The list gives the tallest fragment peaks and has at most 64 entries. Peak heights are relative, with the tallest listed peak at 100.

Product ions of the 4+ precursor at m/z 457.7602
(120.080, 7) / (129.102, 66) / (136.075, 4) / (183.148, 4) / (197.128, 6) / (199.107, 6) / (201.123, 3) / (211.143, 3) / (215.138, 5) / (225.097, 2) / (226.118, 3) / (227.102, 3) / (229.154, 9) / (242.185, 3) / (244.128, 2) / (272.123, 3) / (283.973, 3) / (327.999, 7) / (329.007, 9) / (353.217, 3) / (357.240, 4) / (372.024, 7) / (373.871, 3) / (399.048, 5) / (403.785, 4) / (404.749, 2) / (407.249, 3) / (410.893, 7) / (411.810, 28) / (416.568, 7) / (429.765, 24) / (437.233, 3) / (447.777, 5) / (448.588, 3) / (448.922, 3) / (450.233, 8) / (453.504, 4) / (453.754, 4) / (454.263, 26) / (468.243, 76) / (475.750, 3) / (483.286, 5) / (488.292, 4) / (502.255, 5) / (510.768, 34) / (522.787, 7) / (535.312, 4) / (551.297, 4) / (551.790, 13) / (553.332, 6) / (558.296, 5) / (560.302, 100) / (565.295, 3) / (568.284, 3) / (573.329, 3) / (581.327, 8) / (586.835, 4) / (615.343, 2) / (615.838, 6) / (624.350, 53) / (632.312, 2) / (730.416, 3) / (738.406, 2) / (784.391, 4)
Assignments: 488.292 = y4, 437.233 = y7++ +NRD, 510.768 = y8++ +F, 560.302 = y9++ +V, 373.871 = y9+++, 624.350 = y10++ +K, 416.568 = y10+++, 454.263 = y11+++ +I, 738.406 = y12++ +D, 353.217 = b3 +[Gln->pyro-Glu]-QLK, 468.243 = b4 +D, 581.327 = b5 +I, 404.749 = b7++ +KV, 502.255 = y8-NH3++, 551.297 = y9-H2O++, 551.790 = y9-NH3++, 615.343 = y10-H2O++, 615.838 = y10-NH3++, 450.233 = b4-H2O, 197.128 = a2, 553.332 = a5, 453.504 = prec-NH3++++, 242.185 = int LK, 244.128 = int KD, 120.080 = immonium F, 453.754 = prec-NH3++++ isotope
Leading candidate: [Gln->pyro-Glu]-QLKDIKVFNRDRQKG
Confidence: 0.99
PTMs: cyclisation to pyroglutamate on the N-terminus | Elemental formula: C80H134N26O23 | Error: +0.1 ppm | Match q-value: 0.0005 | Taxon: Homo sapiens | Neutral mass: 1827.012 Da | Residues the ladder does not order: Q1-K3, N9-D11, R12-G15

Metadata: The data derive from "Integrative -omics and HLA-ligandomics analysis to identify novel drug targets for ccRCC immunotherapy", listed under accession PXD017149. The sample under study is from Homo sapiens. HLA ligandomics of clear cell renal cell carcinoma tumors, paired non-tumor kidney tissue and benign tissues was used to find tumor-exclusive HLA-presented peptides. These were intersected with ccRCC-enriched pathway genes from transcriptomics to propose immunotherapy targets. Conditions of this sample: material: tumor tissue; clinical group: clear cell renal cell carcinoma; extract: HLA class II peptides (Tü39 and L243 immunoprecipitation). No enzymatic digestion preceded the measurement of these peptides. Instrument = LTQ Orbitrap; fragmentation = HCD.